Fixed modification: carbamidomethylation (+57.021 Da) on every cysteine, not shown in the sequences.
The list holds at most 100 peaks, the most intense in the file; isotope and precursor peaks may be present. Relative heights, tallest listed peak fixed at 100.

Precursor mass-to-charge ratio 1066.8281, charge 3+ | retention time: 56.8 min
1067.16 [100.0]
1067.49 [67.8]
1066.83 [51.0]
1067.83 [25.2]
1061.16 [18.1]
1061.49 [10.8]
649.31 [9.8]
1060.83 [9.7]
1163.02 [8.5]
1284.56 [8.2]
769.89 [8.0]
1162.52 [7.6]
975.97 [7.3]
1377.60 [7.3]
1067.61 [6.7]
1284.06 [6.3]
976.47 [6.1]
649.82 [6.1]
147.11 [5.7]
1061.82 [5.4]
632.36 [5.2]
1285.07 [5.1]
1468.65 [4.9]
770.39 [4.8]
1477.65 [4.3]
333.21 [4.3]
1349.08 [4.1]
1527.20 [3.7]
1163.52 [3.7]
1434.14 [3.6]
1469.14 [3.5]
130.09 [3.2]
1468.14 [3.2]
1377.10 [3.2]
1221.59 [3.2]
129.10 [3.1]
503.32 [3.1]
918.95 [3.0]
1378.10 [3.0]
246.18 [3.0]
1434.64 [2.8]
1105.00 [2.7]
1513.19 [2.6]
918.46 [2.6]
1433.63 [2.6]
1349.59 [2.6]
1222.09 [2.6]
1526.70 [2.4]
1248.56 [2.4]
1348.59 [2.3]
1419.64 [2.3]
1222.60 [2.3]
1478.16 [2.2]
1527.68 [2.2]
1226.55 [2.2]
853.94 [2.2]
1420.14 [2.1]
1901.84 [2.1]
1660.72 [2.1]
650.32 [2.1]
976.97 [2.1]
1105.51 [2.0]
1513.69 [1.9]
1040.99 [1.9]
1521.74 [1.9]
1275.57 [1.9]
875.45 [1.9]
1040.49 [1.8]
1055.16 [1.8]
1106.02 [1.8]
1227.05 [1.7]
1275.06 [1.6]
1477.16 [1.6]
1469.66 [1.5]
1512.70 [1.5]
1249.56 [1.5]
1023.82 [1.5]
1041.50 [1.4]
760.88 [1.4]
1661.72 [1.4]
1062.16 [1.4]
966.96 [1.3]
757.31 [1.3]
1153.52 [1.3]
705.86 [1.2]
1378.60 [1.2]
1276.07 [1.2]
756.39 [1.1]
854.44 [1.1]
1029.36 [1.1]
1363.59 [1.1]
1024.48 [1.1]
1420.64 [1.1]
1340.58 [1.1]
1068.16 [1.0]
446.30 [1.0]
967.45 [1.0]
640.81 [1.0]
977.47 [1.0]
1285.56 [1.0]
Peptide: EQQQQDRRIDIQPAEDEEDQDEGLSVK [0.99]
Modifications: none; Formula: C129H208N40O55; Monoisotopic mass: 3197.4709 Da; Explained intensity: 94%; Bond coverage: 18 of 26; From protein: SWI/SNF-related matrix-associated actin-dependent regulator of chromatin subfamily E member 1-like isoform X1 (LOC113500358, A0A7E5W8B8); Protein positions: 244-270; Organism: Trichoplusia ni; Observed mass: 3197.462 Da; Residues the ladder does not order: Q2-D6, R7-D10, P13-A14
Matched peaks:
mz,ion
129.10,y1-H2O
130.09,y1-NH3
147.11,y1
246.18,y2
333.21,y3
446.30,y4
503.32,y5
632.36,y6
640.81,b10-NH3(2+)
649.31,b10(2+)
649.82,b10(2+) 13C
650.32,b10(2+) 13C2
705.86,b11(2+)
757.31,b6
760.88,b12-H2O(2+)
769.89,b12(2+)
770.39,b12(2+) 13C
853.94,b14(2+)
854.44,b14(2+) 13C
875.45,y8
918.46,b15(2+)
918.95,b15(2+) 13C
966.96,b16-H2O(2+)
967.45,b16-NH3(2+)
975.97,b16(2+)
976.47,b16(2+) 13C
976.97,b16(2+) 13C2
977.47,b16(2+) 13C3
1023.82,y26(3+)
1040.49,b17(2+)
1040.99,b17(2+) 13C
1041.50,b17(2+) 13C2
1060.83,parent-H2O(3+)
1061.16,parent-H2O(3+) 13C
1061.49,parent-H2O(3+) 13C2
1061.82,parent-H2O(3+) 13C3
1066.83,parent(3+)
1067.16,parent(3+) 13C
1067.49,parent(3+) 13C2
1067.83,parent(3+) 13C3
1105.00,b18(2+)
1153.52,b19-H2O(2+)
1162.52,b19(2+)
1163.02,b19(2+) 13C
1163.52,b19(2+) 13C2
1221.59,y21(2+)
1222.09,y21(2+) 13C
1222.60,y21(2+) 13C2
1226.55,b20(2+)
1227.05,b20(2+) 13C
1248.56,y11
1249.56,y11 13C
1275.06,b21-H2O(2+)
1275.57,b21-H2O(2+) 13C
1276.07,b21-H2O(2+) 13C2
1284.06,b21(2+)
1284.56,b21(2+) 13C
1285.07,b21(2+) 13C2
1348.59,b22(2+)
1349.08,b22(2+) 13C
1349.59,b22(2+) 13C2
1363.59,y12
1377.10,b23(2+)
1377.60,b23(2+) 13C
1378.10,b23(2+) 13C2
1378.60,b23(2+) 13C3
1433.63,b24(2+)
1434.14,b24(2+) 13C
1434.64,b24(2+) 13C2
1468.14,b25-H2O(2+)
1468.65,b25-H2O(2+) 13C
1469.14,b25-H2O(2+) 13C2
1469.66,b25-H2O(2+) 13C3
1477.16,b25(2+)
1477.65,b25(2+) 13C
1478.16,b25(2+) 13C2
1521.74,b12-NH3
1526.70,b26(2+)
1527.20,b26(2+) 13C
1660.72,y15
1661.72,y15 13C
1901.84,y17

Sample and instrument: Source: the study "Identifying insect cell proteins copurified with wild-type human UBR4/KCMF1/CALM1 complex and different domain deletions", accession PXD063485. Species sampled: Trichoplusia ni. The sample: strain: High Five cells; material: purified recombinant human UBR4/KCMF1/CALM1 complex with copurified insect proteins; extract: HisTrap affinity and size-exclusion purification. Proteolysis: trypsin. The fragmentation method was HCD, and the measurements were made on Orbitrap Exploris 480.